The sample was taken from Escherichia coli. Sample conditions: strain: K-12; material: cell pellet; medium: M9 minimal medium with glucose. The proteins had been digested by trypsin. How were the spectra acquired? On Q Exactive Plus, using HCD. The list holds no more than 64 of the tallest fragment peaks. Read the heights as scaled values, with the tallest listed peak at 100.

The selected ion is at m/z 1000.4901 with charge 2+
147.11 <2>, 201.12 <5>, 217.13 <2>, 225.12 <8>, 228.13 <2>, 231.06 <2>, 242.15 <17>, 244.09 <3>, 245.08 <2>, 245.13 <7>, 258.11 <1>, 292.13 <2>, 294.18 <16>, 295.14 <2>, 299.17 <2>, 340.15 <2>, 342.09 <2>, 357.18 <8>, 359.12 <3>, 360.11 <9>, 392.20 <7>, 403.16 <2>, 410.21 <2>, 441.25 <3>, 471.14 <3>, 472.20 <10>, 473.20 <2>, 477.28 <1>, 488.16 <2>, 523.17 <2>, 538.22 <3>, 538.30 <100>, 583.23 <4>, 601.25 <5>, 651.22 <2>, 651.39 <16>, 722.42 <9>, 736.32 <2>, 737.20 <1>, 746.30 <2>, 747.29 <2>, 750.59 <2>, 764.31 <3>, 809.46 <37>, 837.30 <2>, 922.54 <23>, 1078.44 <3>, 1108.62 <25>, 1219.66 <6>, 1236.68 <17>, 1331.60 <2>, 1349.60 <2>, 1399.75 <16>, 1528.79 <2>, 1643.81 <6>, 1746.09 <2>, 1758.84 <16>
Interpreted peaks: y(1) 147.11 | internal LS 201.12 | internal PF-28 217.13 | b(2)-17 225.12 | internal DD 231.06 | b(2) 242.15 | internal QD 244.09 | internal DE 245.08 | internal PF 245.13 | internal YQ 292.13 | y(2) 294.18 | b(3)-17 340.15 | internal DDE-18 342.09 | b(3) 357.18 | internal QDD 359.12 | internal DDE 360.11 | internal PFF 392.20 | y(3) 441.25 | b(4) 472.20 | internal QDDE 488.16 | internal DDEY 523.17 | y(4) 538.30 | b(5)-18 583.23 | b(5) 601.25 | y(5) 651.39 | y(6) 722.42 | b(6)-18 746.30 | b(6)-17 747.29 | b(6) 764.31 | y(7) 809.46 | y(8) 922.54 | b(8) 1078.44 | y(9) 1108.62 | y(10)-17 1219.66 | y(10) 1236.68 | b(11) 1349.60 | y(11) 1399.75 | y(12) 1528.79 | y(13) 1643.81 | y(14) 1758.84
Plausible peptides:
1) LQDDEYQWLSALPFFK (very high)
Chemical formula: C96H134N20O27
Monoisotopic mass: 1998.9727 Da
Share of listed intensity explained: 92%
Cleavages seen: 14 of 15
Protein match: Nicotinate phosphoribosyltransferase (pncB, Q8XDE8)
Protein positions: 66-81
Taxon: Escherichia coli
Measured neutral mass: 1998.966 Da